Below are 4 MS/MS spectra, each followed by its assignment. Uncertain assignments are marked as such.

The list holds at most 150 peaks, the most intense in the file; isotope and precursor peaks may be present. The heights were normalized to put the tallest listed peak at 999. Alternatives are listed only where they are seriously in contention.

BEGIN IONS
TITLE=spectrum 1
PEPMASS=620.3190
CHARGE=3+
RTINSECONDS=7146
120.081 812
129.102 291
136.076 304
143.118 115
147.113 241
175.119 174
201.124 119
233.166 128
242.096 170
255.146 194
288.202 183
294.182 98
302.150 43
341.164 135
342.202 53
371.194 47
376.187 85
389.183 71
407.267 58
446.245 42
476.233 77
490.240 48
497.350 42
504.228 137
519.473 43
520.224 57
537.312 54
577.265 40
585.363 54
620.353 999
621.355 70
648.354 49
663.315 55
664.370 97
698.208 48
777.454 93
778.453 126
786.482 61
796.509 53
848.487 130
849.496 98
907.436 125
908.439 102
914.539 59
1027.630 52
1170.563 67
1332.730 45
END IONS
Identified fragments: none made
ID: no confident match

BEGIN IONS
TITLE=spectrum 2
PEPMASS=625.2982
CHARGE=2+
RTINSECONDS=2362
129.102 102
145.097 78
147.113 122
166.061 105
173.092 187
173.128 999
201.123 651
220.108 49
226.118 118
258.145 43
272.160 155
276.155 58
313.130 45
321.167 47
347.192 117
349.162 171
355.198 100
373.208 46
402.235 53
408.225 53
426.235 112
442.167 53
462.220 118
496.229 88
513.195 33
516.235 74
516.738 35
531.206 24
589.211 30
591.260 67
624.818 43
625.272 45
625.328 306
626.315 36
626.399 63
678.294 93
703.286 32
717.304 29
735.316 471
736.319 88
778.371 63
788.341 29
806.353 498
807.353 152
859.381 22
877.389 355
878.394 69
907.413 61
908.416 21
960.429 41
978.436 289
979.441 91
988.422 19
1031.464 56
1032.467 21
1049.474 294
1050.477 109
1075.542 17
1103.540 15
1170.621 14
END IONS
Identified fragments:
129.102 → y1-H2O
147.113 → y1
173.128 → a2
201.123 → b2
258.145 → y2-H2O
276.155 → y2
347.192 → y3
462.220 → y4
516.235 → y10-H2O^2
516.738 → y10-H2O^2 13C
1031.464 → y10-H2O
1032.467 → y10-H2O 13C
1049.474 → y10
1050.477 → y10 13C
ID: LSSGEEKGDAEK (80%); alternatively something unlisted (20%)

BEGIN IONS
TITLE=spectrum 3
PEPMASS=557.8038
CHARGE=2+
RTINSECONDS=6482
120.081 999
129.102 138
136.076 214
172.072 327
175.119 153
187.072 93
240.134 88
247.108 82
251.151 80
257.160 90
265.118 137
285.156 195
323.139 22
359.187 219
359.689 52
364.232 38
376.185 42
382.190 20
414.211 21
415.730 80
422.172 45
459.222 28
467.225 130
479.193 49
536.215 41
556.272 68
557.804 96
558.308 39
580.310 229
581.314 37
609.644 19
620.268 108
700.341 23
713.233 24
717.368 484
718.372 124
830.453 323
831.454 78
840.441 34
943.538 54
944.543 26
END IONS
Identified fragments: none made
ID: no peptide assigned

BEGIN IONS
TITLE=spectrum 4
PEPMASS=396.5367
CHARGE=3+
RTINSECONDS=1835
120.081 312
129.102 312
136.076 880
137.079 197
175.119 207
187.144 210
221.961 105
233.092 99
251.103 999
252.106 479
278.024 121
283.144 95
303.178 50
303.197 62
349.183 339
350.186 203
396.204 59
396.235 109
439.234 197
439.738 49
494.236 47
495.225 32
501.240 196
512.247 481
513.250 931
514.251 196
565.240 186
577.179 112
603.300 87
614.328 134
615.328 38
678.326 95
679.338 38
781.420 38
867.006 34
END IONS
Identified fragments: none made
ID: no peptide assigned

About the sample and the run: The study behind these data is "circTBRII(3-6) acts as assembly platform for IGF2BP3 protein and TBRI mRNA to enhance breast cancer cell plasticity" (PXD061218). Material from Homo sapiens was analysed. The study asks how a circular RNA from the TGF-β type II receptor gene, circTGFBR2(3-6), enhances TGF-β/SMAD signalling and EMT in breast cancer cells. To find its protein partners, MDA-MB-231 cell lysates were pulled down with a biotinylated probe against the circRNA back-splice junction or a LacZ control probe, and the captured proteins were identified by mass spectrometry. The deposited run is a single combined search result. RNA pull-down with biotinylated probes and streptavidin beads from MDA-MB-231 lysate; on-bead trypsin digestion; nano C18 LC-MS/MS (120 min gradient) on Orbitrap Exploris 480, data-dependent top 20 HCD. Experimental condition: strain: MDA-MB-231; material: cell lysate; extract: RNA pull-down with biotinylated antisense probe, on-bead tryptic digest. The digestion used trypsin. For these measurements the instrument was Orbitrap Exploris 480 and fragmentation was done by HCD.